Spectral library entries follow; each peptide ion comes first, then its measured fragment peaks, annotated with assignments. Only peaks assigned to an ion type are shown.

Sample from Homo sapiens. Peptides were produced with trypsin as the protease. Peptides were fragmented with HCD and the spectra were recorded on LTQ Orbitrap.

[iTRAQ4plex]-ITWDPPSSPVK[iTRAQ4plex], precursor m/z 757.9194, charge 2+
	145.11 : 23 (tag ion)
	167.08 : 3 (internal PS-H2O)
	185.09 : 2 (internal PS)
	195.11 : 2 (internal PP)
	213.09 : 2 (internal DP)
	230.20 : 3 (a1)
	258.19 : 5 (b1)
	274.19 : 2 (y1-NH3)
	291.21 : 43 (y1)
	341.23 : 3 (b2-H2O)
	359.24 : 3 (b2)
	390.28 : 5 (y2)
	428.26 : 9 (y7^2)
	469.33 : 2 (y3-H2O)
	487.34 : 54 (y3)
	517.33 : 9 (a3)
	527.31 : 3 (b3-H2O)
	545.32 : 4 (b3)
	565.30 : 3 (internal PPSSPV)
	574.37 : 12 (y4)
	642.34 : 5 (b4-H2O)
	643.39 : 2 (y5-H2O)
	660.35 : 100 (b4)
	661.40 : 7 (y5)
	837.49 : 3 (y7-H2O)
	855.51 : 58 (y7)
Match confidence: confident, 99%

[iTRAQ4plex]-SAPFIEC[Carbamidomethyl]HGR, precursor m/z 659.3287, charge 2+
	110.07 : 33 (imm. H)
	120.08 : 15 (imm. F)
	158.09 : 12 (y1-NH3)
	175.12 : 21 (y1)
	204.15 : 40 (a1)
	232.14 : 52 (b1)
	275.18 : 11 (a2)
	303.18 : 12 (b2)
	369.20 : 35 (y3)
	400.23 : 10 (b3)
	508.24 : 22 (y8^2)
	512.21 : 10 (y4-NH3)
	519.31 : 19 (a4)
	529.23 : 100 (y4)
	543.76 : 8 (b8^2)
	547.30 : 44 (b4)
	650.32 : 21 (precursor-H2O^2)
	650.82 : 14 (precursor-NH3^2)
	771.35 : 38 (y6)
	789.43 : 14 (b6)
	918.42 : 9 (y7)
	1015.47 : 47 (y8)
	1086.51 : 9 (b8)
	1087.52 : 9 (b8 M+1)
Match confidence: confident, 99%

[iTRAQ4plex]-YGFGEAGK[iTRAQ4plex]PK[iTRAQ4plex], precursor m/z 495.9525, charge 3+
	120.08 : 26 (imm. F)
	136.08 : 15 (imm. Y)
	145.11 : 80 (tag ion)
	291.21 : 100 (y1)
	359.24 : 11 (y4^2)
	370.26 : 15 (y2-H2O)
	388.27 : 91 (y2)
	394.77 : 42 (y5^2)
	484.27 : 9 (a3)
	487.80 : 19 (y7^2)
	549.79 : 15 (b8^2)
	589.84 : 23 (y9^2)
	698.33 : 12 (b5)
Match confidence: confident, 99%

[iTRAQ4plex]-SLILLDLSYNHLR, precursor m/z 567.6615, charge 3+
	110.07 : 22 (imm. H)
	136.08 : 15 (imm. Y)
	145.11 : 11 (tag ion)
	158.09 : 5 (y1-NH3)
	173.13 : 6 (internal LS-CO)
	175.12 : 19 (y1)
	201.12 : 5 (internal LS)
	204.15 : 5 (a1)
	232.14 : 22 (b1)
	251.15 : 6 (internal HL)
	252.11 : 4 (internal NH)
	288.20 : 14 (y2)
	317.23 : 4 (a2)
	345.23 : 58 (b2)
	395.20 : 8 (y6^2)
	425.26 : 27 (y3)
	430.32 : 64 (a3)
	458.31 : 100 (b3)
	522.28 : 11 (y4-NH3)
	539.30 : 51 (y4)
	543.40 : 9 (a4)
	561.99 : 5 (precursor-NH3^3)
	571.39 : 46 (b4)
	684.48 : 9 (b5)
	702.37 : 35 (y5)
	772.37 : 7 (y6-NH3)
	789.40 : 40 (y6)
	799.50 : 35 (b6)
	1017.51 : 4 (y8)
Match confidence: confident, 99%